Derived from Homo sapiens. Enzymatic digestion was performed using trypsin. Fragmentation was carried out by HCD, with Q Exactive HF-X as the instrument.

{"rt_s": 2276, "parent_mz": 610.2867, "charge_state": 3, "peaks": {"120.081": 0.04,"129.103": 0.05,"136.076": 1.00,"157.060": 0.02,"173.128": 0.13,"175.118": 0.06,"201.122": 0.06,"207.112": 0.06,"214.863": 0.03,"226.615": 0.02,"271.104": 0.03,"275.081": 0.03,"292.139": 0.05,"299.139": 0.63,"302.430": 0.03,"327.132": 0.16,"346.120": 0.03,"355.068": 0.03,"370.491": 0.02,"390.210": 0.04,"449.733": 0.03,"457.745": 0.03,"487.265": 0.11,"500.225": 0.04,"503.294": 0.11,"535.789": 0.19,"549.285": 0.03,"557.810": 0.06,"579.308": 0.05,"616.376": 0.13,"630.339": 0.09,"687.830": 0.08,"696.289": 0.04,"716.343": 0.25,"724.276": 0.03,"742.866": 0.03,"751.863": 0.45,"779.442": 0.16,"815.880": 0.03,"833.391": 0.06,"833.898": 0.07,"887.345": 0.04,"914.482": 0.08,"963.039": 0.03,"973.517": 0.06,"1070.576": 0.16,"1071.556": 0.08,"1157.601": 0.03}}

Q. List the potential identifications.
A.
#1 YYAGGC(+57.02)SPH(+57.02)YILNTR [highly likely]

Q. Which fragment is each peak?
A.
ion	m/z
immonium Y	136.076
y1	175.118
GGC(+57.02) internal	275.081
PH(+57.02) internal	292.139
a2	299.139
b2	327.132
AGGC(+57.02) internal	346.120
y3	390.210
y7++	487.265
y4	503.294
y8++	535.789
y9++	579.308
y5	616.376
y11++	687.830
y12++	716.343
y13-H2O++	742.866
y13++	751.863
y6	779.442
y14++	833.391
y14++ M+1	833.898
y7	973.517
y8	1070.576
y9	1157.601

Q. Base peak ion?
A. That peak, m/z 136.076, is immonium Y: the immonium ion of tyrosine.